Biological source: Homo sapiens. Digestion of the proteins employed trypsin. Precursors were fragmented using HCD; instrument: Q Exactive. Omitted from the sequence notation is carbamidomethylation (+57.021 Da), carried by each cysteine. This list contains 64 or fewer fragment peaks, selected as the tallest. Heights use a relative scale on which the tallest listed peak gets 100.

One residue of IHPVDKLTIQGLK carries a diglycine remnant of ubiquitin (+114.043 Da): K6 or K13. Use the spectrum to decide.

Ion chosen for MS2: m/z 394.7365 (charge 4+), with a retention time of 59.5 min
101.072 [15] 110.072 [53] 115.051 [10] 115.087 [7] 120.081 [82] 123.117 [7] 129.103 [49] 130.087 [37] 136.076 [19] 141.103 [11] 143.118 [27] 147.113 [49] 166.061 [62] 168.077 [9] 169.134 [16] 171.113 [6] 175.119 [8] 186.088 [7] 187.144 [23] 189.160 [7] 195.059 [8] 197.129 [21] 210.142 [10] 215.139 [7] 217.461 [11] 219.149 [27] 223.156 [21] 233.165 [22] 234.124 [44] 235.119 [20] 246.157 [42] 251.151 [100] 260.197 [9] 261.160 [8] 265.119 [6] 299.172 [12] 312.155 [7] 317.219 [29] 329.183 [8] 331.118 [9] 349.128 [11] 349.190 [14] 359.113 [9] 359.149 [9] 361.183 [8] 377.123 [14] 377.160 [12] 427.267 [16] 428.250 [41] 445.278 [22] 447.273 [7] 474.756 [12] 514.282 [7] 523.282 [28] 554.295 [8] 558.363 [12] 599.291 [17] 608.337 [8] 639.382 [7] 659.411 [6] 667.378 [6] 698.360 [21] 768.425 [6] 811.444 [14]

y1 at 147.113, y3 at 317.219 and y4 at 445.278: consistent with K6, not with K13. Assigned site K6: IHPVDK[GG]LTIQGLK.

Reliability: almost certain
Peak assignments: {"101.072": "imm(Q)", "110.072": "imm(H)", "129.103": "y1-H2O", "130.087": "y1-NH3", "147.113": "y1", "223.156": "a2", "251.151": "b2", "260.197": "y2", "299.172": "internal IQG", "312.155": "internal PVD", "317.219": "y3", "427.267": "y4-H2O", "428.250": "y4-NH3", "445.278": "y4", "447.273": "b4", "554.295": "internal PVDK[GG]", "558.363": "y5", "659.411": "y6", "667.378": "internal PVDK[GG]L", "768.425": "internal PVDK[GG]LT"}